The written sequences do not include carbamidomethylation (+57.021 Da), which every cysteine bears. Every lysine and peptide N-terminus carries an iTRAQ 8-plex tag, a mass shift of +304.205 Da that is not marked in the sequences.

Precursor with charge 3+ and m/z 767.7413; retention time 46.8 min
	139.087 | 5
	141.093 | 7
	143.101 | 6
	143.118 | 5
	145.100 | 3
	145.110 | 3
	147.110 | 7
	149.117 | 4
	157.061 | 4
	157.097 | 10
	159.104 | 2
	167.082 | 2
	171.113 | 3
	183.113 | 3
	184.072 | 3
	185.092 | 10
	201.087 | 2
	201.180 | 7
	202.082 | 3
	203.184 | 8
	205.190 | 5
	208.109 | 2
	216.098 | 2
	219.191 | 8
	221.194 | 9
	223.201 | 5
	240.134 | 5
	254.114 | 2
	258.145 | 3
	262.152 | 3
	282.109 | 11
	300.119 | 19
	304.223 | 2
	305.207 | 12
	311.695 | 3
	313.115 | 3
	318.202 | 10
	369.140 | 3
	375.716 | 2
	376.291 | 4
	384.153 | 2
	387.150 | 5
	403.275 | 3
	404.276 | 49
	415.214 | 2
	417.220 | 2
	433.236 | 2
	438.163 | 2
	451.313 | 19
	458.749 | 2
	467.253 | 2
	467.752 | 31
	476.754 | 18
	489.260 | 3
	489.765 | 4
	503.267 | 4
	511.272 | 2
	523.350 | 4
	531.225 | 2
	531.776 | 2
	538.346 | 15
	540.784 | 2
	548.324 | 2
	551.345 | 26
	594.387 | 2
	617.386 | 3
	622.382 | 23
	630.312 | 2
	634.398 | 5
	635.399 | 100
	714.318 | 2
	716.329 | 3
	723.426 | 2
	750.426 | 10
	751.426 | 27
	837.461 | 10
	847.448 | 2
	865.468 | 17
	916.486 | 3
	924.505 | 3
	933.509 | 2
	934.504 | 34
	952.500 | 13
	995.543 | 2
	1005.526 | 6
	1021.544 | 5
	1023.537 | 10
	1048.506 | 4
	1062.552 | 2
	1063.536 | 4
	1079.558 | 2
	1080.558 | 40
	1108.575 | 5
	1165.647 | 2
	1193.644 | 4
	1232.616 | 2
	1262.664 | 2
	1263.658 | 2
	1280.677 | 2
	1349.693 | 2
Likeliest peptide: VFAENSAGLSSPSDPSK, near certain
PTMs: only the fixed ones
Molecular formula: C86[13C]14H161N25[15N]2O34
Matched intensity: 76%
Bond coverage: 16 of 16
Stretches of unproven order: none
Interpreted peaks:
int GL-28: 143.118
int SP-28: 157.097
int SP-18: 167.082
int GL: 171.113
int NS-18: 184.072
int SP: 185.092
int AE: 201.087
int NS: 202.082
int SAG: 216.098
int GLS-18: 240.134
int GLS: 258.145
int PSD-18: 282.109
int PSD: 300.119
y3^2+: 318.202
y4^2+: 375.716
a1: 376.291
int SPSD: 387.150
b1: 404.276
y1: 451.313
y6-18^2+: 458.749
y6^2+: 467.752
y7^2+: 511.272
a2: 523.350
y2: 538.346
b2: 551.345
a3: 594.387
y3-18: 617.386
b3: 622.382
y3: 635.399
a4: 723.426
y4: 750.426
b4: 751.426
y5: 837.461
b5-18: 847.448
b5: 865.468
y6-18: 916.486
a6: 924.505
y6: 934.504
b6: 952.500
a7: 995.543
b7-18: 1005.526
y7: 1021.544
b7: 1023.537
b8-18: 1062.552
b8-17: 1063.536
b8: 1080.558
y8: 1108.575
a9: 1165.647
b9: 1193.644
b10-18: 1262.664
b10-17: 1263.658
b10: 1280.677
b11-18: 1349.693

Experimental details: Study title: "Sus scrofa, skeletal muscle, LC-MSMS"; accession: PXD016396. Organism of origin: Sus scrofa domesticus. Muscle lysed in SDS/urea buffer with PMSF, reduced with TCEP, alkylated with iodoacetamide, trypsin digested, iTRAQ 8-plex labelled, pooled and fractionated; nano-LC-MS/MS on an Orbitrap instrument. Recorded for this sample: run type: fraction series; strain: Duroc x Landrace x Large White crossbred; material: longissimus dorsi skeletal muscle; multiplexed diets: control (1.31% lysine), lysine deficiency (0.83% lysine), lysine rescue, pooled reference; fraction: 12. Proteins were digested with trypsin. MS/MS on Orbitrap Fusion, fragmentation by HCD.